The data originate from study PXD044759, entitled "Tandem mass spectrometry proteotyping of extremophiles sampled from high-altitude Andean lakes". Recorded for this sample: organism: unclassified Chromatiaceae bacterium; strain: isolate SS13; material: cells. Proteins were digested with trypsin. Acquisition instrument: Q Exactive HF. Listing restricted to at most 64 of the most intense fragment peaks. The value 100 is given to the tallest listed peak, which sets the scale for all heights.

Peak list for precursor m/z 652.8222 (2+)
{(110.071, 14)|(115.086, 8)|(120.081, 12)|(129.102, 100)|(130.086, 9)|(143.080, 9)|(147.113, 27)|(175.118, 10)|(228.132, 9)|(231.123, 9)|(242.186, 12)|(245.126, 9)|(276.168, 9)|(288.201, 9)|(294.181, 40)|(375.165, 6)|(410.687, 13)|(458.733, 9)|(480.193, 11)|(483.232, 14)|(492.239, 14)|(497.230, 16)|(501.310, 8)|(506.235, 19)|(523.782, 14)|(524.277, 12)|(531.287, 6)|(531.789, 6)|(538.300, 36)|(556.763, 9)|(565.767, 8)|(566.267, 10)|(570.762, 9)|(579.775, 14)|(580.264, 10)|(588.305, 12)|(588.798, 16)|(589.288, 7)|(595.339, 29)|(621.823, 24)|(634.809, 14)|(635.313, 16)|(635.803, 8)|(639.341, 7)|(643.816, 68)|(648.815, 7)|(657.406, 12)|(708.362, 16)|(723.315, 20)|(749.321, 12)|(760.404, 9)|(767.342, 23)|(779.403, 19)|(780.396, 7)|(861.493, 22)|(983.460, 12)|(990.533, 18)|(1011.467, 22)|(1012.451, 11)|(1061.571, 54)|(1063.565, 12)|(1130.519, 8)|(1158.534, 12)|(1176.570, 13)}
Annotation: imm H = 110.071; imm F = 120.081; y1-H2O = 129.102; y1-NH3 = 130.086; y1 = 147.113; y2-H2O = 276.168; y2 = 294.181; b7-H2O 2+ = 375.165; internal-HTPF = 483.232; b9-H2O 2+ = 497.230; b9 2+ = 506.235; y9 2+ = 523.782; y4 = 538.300; b10-H2O 2+ = 570.762; b10 2+ = 579.775; y10 2+ = 588.305; y5 = 639.341; parent-H2O 2+ = 643.816; b7-H2O = 749.321; b7 = 767.342; b9 = 1011.467; b10 = 1158.534
Best candidate: EEGGRHTPFFK
Posterior probability: 0.99
Calculated monoisotopic mass: 1303.6309 Da
Intensity explained: 48%
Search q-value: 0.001